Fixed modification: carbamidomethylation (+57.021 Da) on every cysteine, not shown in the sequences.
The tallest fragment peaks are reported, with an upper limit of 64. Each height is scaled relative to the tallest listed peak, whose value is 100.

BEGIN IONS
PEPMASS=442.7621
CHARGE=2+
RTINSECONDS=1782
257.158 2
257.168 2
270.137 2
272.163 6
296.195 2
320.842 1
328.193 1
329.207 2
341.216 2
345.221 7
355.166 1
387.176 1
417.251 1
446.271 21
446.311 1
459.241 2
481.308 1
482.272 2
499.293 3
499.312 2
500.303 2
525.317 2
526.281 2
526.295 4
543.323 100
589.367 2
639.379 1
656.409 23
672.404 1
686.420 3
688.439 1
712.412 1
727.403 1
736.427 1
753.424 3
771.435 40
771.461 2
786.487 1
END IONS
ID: IDLPTAVR
Assignment confidence: near certain
Modifications: none | Chemical formula: C39H69N11O12 | Calculated mass: 883.5127 Da | Precursor error: -3.5 ppm | Explained intensity: 82% | Bond coverage: 5 of 7 | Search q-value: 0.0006 | Taxon: Caulobacter vibrioides
Annotation:
- 257.158: y2-NH3
- 272.163: y5++
- 345.221: y3
- 446.271: y4
- 525.317: y5-H2O
- 526.295: y5-NH3
- 543.323: y5
- 639.379: y6-NH3
- 656.409: y6
- 753.424: y7-H2O
- 771.435: y7

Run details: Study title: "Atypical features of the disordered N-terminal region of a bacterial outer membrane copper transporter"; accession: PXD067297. The sample was prepared from Caulobacter vibrioides NA1000. The sample: strain: NA1000; medium: PYE. The protease here was trypsin. Tandem mass spectra were obtained on timsTOF Pro.